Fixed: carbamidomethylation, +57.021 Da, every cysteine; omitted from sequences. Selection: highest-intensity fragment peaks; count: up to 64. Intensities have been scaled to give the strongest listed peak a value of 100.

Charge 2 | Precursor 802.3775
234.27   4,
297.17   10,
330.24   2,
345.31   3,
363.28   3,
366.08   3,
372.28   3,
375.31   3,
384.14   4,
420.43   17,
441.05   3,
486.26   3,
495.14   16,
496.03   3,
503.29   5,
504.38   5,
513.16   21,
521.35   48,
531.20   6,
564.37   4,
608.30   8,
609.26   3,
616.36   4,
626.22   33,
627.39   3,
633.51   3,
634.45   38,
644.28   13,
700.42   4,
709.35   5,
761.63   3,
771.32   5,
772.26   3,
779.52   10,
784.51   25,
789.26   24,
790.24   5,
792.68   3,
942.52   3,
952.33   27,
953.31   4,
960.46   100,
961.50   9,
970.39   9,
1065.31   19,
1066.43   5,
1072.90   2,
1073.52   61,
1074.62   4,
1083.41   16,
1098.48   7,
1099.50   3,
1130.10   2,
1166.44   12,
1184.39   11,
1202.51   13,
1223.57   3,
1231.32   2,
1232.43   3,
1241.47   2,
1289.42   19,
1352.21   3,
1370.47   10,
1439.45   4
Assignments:
  234.27 y2
  363.28 y3
  420.43 y4
  521.35 y5
  634.45 y6
  960.46 y8
  1073.52 y9
  1202.51 y10
  1289.42 y11
  709.35 y12++
  531.20 b5
  644.28 b6
  970.39 b8
  1083.41 b9
  1184.39 b10
  1241.47 b11
  1370.47 b12
  297.17 b3-H2O
  384.14 b4-H2O
  513.16 b5-H2O
  626.22 b6-H2O
  789.26 b7-H2O
  952.33 b8-H2O
  1065.31 b9-H2O
  1166.44 b10-H2O
  1223.57 b11-H2O
  961.50 y8 isotope
  1074.62 y9 isotope
Proposed peptide: EGQSEIYYITGESK
Certainty: 99%
Competing matches: nothing close
Mods: none | Precursor mass error: -0.6 ppm | Share of listed intensity explained: 76% | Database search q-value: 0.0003

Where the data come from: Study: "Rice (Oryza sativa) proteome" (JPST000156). Biological source: Oryza sativa. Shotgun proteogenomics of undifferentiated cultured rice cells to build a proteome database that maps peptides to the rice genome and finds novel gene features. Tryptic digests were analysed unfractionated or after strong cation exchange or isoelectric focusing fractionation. Sample details: material: undifferentiated cultured cells; extract: tryptic digest. The proteins underwent trypsin digestion. MS instrument: LTQ Orbitrap. Low-resolution MS/MS; allow 0.5 m/z on fragment masses.